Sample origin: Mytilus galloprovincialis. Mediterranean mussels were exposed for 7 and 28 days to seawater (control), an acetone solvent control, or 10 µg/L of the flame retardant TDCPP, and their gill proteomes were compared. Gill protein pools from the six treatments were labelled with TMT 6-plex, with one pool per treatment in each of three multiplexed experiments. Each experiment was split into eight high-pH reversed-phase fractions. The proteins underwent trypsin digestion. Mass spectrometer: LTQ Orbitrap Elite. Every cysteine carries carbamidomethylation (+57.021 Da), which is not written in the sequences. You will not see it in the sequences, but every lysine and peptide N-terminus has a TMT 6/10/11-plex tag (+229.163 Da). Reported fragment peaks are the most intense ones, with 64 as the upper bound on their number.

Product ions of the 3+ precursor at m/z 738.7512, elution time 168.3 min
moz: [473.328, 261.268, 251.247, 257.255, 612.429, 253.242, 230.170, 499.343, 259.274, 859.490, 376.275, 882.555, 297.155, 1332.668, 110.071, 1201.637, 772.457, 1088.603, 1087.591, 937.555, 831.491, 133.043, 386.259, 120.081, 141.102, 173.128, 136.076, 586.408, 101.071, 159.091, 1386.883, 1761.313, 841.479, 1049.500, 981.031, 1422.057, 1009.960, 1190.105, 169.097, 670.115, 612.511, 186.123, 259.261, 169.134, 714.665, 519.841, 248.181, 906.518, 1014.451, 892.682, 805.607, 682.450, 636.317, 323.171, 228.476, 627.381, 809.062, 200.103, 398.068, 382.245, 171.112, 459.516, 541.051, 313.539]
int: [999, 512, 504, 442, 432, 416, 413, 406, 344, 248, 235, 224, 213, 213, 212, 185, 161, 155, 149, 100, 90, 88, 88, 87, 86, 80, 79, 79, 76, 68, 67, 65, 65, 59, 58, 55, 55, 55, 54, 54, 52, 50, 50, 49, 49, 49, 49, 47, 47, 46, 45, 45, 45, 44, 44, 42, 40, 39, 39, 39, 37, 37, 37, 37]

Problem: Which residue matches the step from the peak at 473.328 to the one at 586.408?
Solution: The distance between the peaks is 113.080, which fits the residue mass of leucine or isoleucine (L/I), 113.084.

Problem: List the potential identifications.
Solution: GVLICSIDNMPAQIPK
ID confidence: 0.99

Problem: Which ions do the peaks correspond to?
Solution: imm(Q) (101.07); imm(C(cam)) (133.04); cleaved tag (230.17); internal PAQ (297.16); y1 (376.28); b2 (386.26); y2 (473.33); b3 (499.34); y3 (586.41); b4 (612.43); b5 (772.46); a6 (831.49); b6-18 (841.48); b6 (859.49); y6 (882.56); b8 (1087.59); b8 13C (1088.60); b9 (1201.64); b10 (1332.67)

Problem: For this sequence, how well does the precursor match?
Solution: The calculated m/z is 738.7512, so the error is 0.0 ppm.

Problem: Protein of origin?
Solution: Alpha-aminoadipic semialdehyde synthase (MGAL_10B066586, A0A8B6BGG4), residues 403 to 418.

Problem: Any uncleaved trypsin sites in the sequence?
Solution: No.